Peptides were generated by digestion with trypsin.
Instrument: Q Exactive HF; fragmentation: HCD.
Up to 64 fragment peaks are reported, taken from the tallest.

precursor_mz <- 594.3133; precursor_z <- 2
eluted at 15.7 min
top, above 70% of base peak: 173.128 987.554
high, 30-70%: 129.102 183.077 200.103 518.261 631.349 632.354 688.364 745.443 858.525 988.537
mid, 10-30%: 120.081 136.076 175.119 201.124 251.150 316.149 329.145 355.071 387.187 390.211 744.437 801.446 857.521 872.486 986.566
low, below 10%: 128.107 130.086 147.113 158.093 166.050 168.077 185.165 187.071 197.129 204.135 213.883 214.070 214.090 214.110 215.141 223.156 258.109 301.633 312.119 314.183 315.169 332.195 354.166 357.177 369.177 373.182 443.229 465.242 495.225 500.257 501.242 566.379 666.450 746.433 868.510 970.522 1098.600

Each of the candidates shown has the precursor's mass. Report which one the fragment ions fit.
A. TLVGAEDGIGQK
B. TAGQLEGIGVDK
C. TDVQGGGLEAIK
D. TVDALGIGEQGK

Best fit: D
b and y ions matched to peaks: 3 for A, 1 for B, 4 for C and 11 for D.

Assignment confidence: 0.90
Matched peaks: y1 147.11, y2 204.14, y3 332.20, y5 518.26, y6 631.35, y7 688.36, y8 801.45, y9 872.49, b2 201.12, b3 316.15, b4 387.19, y1-H2O 129.10, y1-NH3 130.09, y3-H2O 314.18, y3-NH3 315.17, y4-H2O 443.23, b4-H2O 369.18, a2 173.13, internal DALG 357.18
Another precursor seems to contribute: AQELLLQSQR (2+), giving y1 175.12, b2 200.10, b3 329.15, y3 390.21, y6 744.44, y7 857.52, y8 986.57